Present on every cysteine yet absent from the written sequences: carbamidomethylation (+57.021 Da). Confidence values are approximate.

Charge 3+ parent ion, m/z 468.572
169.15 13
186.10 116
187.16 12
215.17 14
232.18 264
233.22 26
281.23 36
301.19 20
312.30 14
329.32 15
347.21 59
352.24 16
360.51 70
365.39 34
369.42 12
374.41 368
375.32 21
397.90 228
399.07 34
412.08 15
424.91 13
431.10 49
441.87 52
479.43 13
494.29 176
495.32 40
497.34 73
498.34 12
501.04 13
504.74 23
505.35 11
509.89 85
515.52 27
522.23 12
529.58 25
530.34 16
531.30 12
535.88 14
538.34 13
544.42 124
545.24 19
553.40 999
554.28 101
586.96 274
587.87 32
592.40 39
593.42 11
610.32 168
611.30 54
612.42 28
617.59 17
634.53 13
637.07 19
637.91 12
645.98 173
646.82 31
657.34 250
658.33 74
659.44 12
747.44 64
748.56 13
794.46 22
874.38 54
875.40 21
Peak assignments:
657.34	y6
794.46	y7
397.90	y7^2
610.32	b5
747.44	b6
592.40	b5-18
374.41	y3 or b6^2
593.42	b5-18 M+1
611.30	b5 M+1
658.33	y6 M+1
748.56	b6 M+1
Candidates, best first:
  MDYTVHGILQAR (low)
Measured neutral mass: 1402.694 Da

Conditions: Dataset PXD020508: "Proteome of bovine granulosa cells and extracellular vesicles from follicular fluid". The biological material was derived from Bos taurus. Experimental condition: material: granulosa cells; setting: small antral follicles 3-6 mm; extract: SDS-PAGE 10 bands, in-gel trypsin digest. The digestion used trypsin. Instrument of acquisition: LTQ Orbitrap Velos. The fragment scans are low resolution (about ±0.5 m/z).